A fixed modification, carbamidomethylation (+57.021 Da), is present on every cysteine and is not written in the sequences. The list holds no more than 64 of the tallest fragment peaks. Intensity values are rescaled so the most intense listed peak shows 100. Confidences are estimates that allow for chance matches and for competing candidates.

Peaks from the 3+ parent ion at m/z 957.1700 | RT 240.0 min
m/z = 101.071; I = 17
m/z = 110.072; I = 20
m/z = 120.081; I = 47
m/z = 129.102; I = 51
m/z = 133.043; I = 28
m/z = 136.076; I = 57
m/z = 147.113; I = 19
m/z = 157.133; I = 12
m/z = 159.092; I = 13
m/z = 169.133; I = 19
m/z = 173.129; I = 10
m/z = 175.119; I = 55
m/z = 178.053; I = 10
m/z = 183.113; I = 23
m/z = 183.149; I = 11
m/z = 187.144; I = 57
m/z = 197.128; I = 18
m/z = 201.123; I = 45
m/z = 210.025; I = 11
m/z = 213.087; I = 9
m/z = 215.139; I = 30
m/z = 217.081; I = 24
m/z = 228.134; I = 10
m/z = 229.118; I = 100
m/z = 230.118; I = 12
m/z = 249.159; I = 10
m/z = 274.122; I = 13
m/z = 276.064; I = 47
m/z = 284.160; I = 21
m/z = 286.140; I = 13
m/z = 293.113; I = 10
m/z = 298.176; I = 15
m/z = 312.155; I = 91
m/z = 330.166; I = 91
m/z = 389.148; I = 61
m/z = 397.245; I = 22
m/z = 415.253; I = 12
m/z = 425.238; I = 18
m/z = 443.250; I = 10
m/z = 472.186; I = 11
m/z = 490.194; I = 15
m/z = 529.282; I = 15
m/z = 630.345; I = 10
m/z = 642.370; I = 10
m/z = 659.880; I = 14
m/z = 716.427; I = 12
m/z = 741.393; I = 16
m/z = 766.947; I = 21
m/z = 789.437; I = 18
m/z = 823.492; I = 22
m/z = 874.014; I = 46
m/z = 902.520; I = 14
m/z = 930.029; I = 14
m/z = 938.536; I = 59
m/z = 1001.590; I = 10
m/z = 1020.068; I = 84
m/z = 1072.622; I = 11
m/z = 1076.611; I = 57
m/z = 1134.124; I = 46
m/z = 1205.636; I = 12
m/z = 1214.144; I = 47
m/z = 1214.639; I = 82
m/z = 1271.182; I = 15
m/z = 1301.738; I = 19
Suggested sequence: LDTLCDLYETLTITQAVIFLNTRR
Certainty: low, 45%
Other contenders: LDTLCDLYETLTITQAVIFINTRR [low, 45%]
The I/L forms fit the peaks equally well.
Measured neutral mass: 2868.488 Da
Assigned peaks under the best match:
229.12: b2
312.16: b3-H2O
330.17: b3
1020.07: y17^2
1214.64: y20^2 isotope
389.15: internal LCD
938.54: y16^2
1076.61: y18^2
187.14: internal TL-CO
136.08: Y immonium
175.12: y1
276.06: internal CD
1214.14: y20^2
120.08: F immonium
874.01: y15^2
1134.12: y19^2
201.12: a2
215.14: internal TL
133.04: C(cam) immonium
217.08: internal DT
823.49: y14^2
766.95: y13^2
1301.74: y11-NH3
789.44: y6-NH3
425.24: b4-H2O
197.13: internal TL-H2O
101.07: Q immonium
490.19: internal DTLC
529.28: y4-NH3
659.88: y11^2
902.52: y7-NH3
930.03: y16-NH3^2
274.12: internal LC
415.25: a4
230.12: b2 isotope
1205.64: y20-NH3^2
716.43: y12^2
1072.62: y9-NH3
228.13: internal LN
642.37: y5-NH3
443.25: b4
293.11: internal YE
1001.59: y8-NH3

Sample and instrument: The sample material stems from Homo sapiens. Enzyme: trypsin. The data were collected using HCD fragmentation.